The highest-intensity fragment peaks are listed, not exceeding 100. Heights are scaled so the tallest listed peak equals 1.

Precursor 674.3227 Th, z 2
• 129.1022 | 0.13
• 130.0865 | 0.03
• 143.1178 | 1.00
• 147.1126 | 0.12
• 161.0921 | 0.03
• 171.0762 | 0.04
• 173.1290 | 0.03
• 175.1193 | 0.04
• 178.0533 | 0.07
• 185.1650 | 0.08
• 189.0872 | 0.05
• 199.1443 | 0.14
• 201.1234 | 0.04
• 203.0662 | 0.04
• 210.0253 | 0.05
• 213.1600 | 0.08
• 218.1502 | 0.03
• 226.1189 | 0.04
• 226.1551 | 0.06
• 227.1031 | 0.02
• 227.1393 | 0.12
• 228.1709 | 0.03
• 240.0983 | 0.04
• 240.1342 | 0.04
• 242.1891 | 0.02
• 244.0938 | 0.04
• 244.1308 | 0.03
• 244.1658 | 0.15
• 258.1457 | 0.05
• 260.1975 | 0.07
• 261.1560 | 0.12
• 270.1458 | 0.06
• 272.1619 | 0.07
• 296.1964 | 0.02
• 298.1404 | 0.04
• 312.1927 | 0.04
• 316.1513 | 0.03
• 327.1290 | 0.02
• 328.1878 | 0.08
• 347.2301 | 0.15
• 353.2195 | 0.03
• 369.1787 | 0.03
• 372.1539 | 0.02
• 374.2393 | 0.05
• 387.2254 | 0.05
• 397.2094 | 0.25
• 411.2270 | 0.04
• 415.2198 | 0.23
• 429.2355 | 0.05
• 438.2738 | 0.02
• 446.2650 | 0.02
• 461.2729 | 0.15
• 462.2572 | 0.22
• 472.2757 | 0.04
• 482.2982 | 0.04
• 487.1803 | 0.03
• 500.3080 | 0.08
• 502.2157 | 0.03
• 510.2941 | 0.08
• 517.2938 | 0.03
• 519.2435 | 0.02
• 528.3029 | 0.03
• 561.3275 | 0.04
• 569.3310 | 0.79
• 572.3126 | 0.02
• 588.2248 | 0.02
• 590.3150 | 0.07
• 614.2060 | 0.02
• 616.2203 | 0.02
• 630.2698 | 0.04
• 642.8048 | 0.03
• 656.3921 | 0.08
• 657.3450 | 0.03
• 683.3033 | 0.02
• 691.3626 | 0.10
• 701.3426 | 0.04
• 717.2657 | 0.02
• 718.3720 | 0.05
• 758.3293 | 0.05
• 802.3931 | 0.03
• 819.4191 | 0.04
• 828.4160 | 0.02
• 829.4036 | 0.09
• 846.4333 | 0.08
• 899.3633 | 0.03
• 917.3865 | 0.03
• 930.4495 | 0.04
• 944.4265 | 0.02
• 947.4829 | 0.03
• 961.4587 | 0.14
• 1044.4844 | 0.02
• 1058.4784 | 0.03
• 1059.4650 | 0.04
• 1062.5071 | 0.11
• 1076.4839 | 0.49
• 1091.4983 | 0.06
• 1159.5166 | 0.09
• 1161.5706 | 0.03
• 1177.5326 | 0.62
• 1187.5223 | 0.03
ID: (+57.02)-ITDDQQESLNK
Reliability: 0.70
Peaks accounted for: 129.1022: y1-H2O; 130.0865: y1-NH3; 143.1178: a1; 147.1126: y1; 173.1290: internal SL-CO; 201.1234: internal SL; 244.0938: internal DQ; 244.1308: y2-NH3; 244.1658: a2; 261.1560: y2; 272.1619: b2; 369.1787: b3-H2O; 372.1539: internal DQQ; 374.2393: y3; 461.2729: y4; 487.1803: internal DDQQ; 502.2157: b4; 590.3150: y5; 630.2698: b5; 701.3426: y6-NH3; 718.3720: y6; 758.3293: b6; 828.4160: y7-H2O; 829.4036: y7-NH3; 846.4333: y7; 944.4265: y8-NH3; 961.4587: y8; 1058.4784: y9-H2O; 1059.4650: y9-NH3; 1076.4839: y9; 1159.5166: y10-H2O; 1177.5326: y10

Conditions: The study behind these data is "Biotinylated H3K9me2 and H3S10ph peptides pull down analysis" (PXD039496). The sample material stems from Mus musculus. Mouse spermatogonial stem cells were differentiated in vitro for 48 h by co-culture with testicular somatic cells, and lysates were used for pull-down with biotinylated histone H3 peptides. Unmodified H3, H3K9me2 and H3S10ph peptide baits (three replicates each) were compared to identify modification-specific binding proteins. Sample details: strain: EGFP-SSC cell line; material: spermatogonial stem cell lysate; treatment: H3S10ph peptide bait; time: 48 h differentiation co-culture; extract: biotin-streptavidin peptide pull-down, on-bead digest. The peptides result from digestion with trypsin. These spectra were measured on Orbitrap Fusion Lumos. The software merged each recognised isotope cluster into one peak at charge 1.